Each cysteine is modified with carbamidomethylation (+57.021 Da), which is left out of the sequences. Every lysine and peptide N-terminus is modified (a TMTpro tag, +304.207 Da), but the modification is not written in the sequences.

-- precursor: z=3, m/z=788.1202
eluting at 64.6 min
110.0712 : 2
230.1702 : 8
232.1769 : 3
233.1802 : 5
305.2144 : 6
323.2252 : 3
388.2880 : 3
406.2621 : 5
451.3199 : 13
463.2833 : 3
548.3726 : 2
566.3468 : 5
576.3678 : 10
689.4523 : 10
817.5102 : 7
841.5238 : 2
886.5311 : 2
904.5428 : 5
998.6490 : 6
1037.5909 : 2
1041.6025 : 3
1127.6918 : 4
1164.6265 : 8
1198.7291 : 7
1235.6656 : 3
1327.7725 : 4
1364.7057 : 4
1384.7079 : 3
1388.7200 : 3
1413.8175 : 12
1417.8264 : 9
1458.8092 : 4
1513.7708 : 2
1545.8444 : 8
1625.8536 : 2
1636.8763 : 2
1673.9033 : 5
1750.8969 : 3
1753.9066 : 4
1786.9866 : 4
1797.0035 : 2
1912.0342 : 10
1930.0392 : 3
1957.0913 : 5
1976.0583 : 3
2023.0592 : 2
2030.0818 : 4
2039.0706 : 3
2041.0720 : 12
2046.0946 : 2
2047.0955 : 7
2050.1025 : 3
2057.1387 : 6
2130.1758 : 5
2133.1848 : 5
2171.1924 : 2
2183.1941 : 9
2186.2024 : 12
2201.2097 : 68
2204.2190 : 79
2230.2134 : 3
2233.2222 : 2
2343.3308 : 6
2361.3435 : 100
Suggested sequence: TGLLQSMEAEKDK
Match probability: 0.99
Monoisotopic mass: 2361.3395 Da | Intensity explained: 26% | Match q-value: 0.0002 | Source protein: Calcium-binding and coiled-coil domain-containing protein 1 (Calcoco1, Q66HR5) | Position in protein: 413-425 | Residues whose order the peaks leave open: none
Fragment assignments: y1 451.3199, y2 566.3468, y3 998.6490, y4 1127.6918, y5 1198.7291, y6 1327.7725, y7 1458.8092, y8 1545.8444, y9 1673.9033, y10 1786.9866, y12 1957.0913, b1 406.2621, b2 463.2833, b3 576.3678, b4 689.4523, b5 817.5102, b6 904.5428, b8 1164.6265, b9 1235.6656, b10 1364.7057, b11 1797.0035, b12 1912.0342, b6-H2O 886.5311, a3 548.3726, cleaved tag 305.2144

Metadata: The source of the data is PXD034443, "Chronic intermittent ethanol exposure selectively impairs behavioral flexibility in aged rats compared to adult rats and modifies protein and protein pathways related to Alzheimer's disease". The sample analysed here came from Rattus norvegicus. Conditions of this sample: material: hippocampus; time: aged (70 weeks old at start); tmt mix: ethanol gavage and water gavage rats; fraction: 8. Digestion: trypsin. The mass spectrometer was Q Exactive HF.